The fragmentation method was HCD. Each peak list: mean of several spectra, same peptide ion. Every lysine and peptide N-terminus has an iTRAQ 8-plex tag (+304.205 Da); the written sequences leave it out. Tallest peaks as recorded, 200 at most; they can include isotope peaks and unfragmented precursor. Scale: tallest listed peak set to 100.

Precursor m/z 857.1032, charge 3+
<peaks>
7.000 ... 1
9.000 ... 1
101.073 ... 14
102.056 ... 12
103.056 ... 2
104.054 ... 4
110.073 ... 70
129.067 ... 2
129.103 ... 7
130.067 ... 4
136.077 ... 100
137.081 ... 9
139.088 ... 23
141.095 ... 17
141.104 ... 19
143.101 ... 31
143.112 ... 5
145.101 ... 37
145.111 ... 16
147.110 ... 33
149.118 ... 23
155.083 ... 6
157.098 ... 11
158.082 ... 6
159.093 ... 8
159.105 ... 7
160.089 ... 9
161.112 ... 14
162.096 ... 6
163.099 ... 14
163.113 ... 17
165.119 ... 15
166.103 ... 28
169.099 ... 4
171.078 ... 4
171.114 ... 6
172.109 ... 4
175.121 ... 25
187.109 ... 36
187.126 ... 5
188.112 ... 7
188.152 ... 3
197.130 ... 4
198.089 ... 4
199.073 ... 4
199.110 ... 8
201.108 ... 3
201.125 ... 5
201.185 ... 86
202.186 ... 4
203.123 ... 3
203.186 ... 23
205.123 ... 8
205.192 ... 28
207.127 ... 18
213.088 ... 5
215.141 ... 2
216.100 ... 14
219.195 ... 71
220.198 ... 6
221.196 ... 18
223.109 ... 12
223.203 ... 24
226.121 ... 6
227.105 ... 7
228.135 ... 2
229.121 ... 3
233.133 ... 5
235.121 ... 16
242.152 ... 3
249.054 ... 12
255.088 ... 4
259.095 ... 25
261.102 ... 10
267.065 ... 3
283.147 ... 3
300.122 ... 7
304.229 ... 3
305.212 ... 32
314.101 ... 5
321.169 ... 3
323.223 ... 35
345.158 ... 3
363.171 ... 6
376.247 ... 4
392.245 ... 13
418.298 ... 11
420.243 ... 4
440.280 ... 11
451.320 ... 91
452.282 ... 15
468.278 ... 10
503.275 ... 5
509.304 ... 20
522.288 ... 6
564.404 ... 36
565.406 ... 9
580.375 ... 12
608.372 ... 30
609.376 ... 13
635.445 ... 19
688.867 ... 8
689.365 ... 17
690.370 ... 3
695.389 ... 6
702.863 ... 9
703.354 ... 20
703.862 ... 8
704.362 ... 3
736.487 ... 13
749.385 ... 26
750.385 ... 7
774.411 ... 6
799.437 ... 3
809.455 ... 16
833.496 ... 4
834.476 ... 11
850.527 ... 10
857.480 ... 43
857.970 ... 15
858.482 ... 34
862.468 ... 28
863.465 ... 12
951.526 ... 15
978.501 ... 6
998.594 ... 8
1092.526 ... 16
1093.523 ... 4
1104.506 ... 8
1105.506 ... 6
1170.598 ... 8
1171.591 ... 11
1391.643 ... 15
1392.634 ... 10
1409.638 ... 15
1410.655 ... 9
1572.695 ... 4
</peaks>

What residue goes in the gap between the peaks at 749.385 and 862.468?
Here the gap is 113.083, a match for leucine or isoleucine (L/I) with its residue mass of 113.084.

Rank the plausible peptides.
{"SEPMLN(+0.98)DTESYFNTAIK": 0.99}

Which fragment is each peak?
mz,ion
451.320,y1
564.404,y2
635.445,y3
736.487,y4
850.527,y5
688.867,y9^2
392.245,b1
749.385,b4
862.468,b5
1092.526,b7
1409.638,b10
1572.695,b11
833.496,y5-NH3
503.275,b2-H2O
1391.643,b10-H2O
834.476,a5
345.158,int(FNT-H2O)
363.171,int(FNT)
102.056,E immonium
104.054,M immonium
136.077,Y immonium
305.212,cleaved tag
137.081,Y immonium iso1
565.406,y2 iso1
750.385,b4 iso1
863.465,b5 iso1
1093.523,b7 iso1
1392.634,b10-H2O iso1
1410.655,b10 iso1

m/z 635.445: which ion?
The peak at m/z 635.445 is assigned to y3, which represents the last 3 residues (AIK), charge 1+.

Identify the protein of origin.
Maltose operon periplasmic protein (malM, P03841), residues 252 to 268.